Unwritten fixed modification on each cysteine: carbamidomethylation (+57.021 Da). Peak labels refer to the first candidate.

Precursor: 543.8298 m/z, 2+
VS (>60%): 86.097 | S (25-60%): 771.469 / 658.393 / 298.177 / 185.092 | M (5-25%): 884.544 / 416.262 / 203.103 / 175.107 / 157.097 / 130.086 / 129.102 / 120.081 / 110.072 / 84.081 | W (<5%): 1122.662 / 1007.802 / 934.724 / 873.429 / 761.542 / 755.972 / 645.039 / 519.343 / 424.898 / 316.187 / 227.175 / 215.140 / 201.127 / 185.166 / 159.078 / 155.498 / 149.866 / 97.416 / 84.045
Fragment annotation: 416.26 -> y4, 658.39 -> y6, 771.47 -> y7, 884.54 -> y8, 203.10 -> b2, 316.19 -> b3, 185.09 -> b2-H2O, 298.18 -> b3-H2O, 175.11 -> a2, 215.14 -> TL internal, 227.18 -> LL internal, 84.05 -> imm. E-H2O, 86.10 -> imm. L/I
Candidates, best first:
- TTLLLEGALR	90%
Modifications: none
Formula: C48H87N13O15
Calculated monoisotopic mass: 1085.6445 Da
Share of listed intensity explained: 73%
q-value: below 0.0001
Protein match: Putative signal transduction protein with CBS domains (NVIE_006340, A0A060HDR3)
Location: 145-154
Organism: Nitrososphaera viennensis

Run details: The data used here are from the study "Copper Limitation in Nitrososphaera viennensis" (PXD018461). Source organism: Nitrososphaera viennensis EN76. Experimental condition: strain: EN76; material: cells; treatment: copper limitation (TETA chelator); time: 13 days; extract: TRIzol protein extract. Digestion enzyme: trypsin. The instrument in this experiment was Q Exactive Plus. Charge deconvolution was applied to those fragments whose charge was readable.